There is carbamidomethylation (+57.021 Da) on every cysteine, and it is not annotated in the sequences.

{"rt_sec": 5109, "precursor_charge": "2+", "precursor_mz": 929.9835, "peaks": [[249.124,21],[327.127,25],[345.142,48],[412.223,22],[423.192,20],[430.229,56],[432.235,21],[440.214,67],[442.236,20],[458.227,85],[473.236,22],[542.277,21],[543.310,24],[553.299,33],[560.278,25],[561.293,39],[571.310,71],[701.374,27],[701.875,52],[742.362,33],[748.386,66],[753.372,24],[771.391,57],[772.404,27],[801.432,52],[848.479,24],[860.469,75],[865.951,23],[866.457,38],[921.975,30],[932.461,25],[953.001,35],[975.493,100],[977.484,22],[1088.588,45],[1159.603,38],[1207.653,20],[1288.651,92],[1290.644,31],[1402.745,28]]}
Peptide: unassigned
Neutral mass: 1857.952 Da

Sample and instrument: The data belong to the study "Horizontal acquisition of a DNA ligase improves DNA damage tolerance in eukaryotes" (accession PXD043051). The analysed material came from Adineta vaga. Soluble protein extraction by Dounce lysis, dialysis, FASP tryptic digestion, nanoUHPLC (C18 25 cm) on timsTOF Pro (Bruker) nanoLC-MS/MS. Peptides were produced with trypsin as the protease. Instrument: timsTOF Pro.